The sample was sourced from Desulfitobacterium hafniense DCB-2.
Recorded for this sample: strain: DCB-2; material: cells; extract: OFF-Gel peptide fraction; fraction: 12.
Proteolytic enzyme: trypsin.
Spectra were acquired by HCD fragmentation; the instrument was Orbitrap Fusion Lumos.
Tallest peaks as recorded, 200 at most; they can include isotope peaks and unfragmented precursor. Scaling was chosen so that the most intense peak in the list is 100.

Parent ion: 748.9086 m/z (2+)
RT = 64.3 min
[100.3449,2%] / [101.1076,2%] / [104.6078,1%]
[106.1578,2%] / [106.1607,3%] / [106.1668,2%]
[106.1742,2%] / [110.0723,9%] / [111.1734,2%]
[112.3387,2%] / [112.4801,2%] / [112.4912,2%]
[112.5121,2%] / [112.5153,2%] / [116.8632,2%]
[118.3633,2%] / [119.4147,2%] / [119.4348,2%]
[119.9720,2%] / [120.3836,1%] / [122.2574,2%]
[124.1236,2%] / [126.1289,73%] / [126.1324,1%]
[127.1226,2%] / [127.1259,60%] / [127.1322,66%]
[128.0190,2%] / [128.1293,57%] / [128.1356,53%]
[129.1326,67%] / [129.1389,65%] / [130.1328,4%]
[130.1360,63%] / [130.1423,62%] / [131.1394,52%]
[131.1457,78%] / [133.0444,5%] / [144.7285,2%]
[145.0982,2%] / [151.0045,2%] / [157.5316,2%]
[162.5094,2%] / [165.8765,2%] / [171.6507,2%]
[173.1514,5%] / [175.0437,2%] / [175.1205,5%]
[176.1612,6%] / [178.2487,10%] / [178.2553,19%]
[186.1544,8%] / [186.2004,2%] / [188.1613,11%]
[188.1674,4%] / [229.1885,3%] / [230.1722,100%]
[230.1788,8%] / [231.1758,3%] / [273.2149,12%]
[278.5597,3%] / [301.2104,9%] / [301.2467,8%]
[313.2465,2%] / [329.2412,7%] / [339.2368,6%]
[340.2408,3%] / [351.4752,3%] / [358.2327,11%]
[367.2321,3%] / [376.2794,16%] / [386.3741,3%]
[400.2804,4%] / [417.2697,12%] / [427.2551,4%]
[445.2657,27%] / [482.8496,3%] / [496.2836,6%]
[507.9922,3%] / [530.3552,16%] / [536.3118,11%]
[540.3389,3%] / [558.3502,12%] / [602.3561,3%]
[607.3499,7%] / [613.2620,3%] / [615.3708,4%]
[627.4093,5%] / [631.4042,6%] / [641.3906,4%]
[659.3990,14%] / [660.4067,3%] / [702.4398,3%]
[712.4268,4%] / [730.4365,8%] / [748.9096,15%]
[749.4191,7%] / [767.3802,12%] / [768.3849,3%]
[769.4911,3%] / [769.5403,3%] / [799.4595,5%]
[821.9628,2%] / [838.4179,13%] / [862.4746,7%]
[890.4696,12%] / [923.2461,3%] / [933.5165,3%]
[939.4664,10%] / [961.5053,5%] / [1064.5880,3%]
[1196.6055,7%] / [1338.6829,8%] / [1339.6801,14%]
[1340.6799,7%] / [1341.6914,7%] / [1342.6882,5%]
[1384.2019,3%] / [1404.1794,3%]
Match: [+229.1629]-AGSLTAC[+57.0215]AC[+57.0215]K[+229.1629]
P(correct): 99%
Close rivals: nothing close
Modifications: a TMT 6/10/11-plex tag on the N-terminus, carbamidomethylation on C7, carbamidomethylation on C9 and a TMT 6/10/11-plex tag on K10
Elemental formula: C56[13C]8H111N15[15N]2O19S2
Calculated mass: 1495.7893 Da
Precursor error: +8.9 ppm
Intensity explained: 79%
Bonds covered: 9 of 9
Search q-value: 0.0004
Measured neutral mass: 1495.803 Da
Order not shown by the fragments: none
Ions assigned: {"376.2794": "y1 +K[+229.1629]", "536.3118": "y2 +C[+57.0215]", "607.3499": "y3 +A", "767.3802": "y4 +C[+57.0215]", "838.4179": "y5 +A", "939.4664": "y6 +T", "1196.6055": "y9 +GSL", "301.2104": "b1 +[+229.1629]-A", "358.2327": "b2 +G", "445.2657": "b3 +S", "558.3502": "b4 +L", "659.3990": "b5 +T", "730.4365": "b6 +A", "890.4696": "b7 +C[+57.0215]", "961.5053": "b8 +A", "427.2551": "b3-18", "540.3389": "b4-18", "641.3906": "b5-18", "712.4268": "b6-18", "273.2149": "a1", "417.2697": "a3", "530.3552": "a4", "631.4042": "a5", "702.4398": "a6", "862.4746": "a7", "933.5165": "a8", "748.9096": "p(2+)", "133.0444": "Imm-C(cam)", "230.1722": "cleaved tag", "126.1289": "reporter ion", "126.1324": "reporter ion", "127.1226": "reporter ion", "127.1259": "reporter ion", "127.1322": "reporter ion", "128.1293": "reporter ion", "128.1356": "reporter ion", "129.1326": "reporter ion", "129.1389": "reporter ion", "130.1328": "reporter ion", "130.1360": "reporter ion", "130.1423": "reporter ion", "131.1394": "reporter ion", "131.1457": "reporter ion", "231.1758": "cleaved tag isotope", "660.4067": "b5 isotope", "768.3849": "y4 isotope"}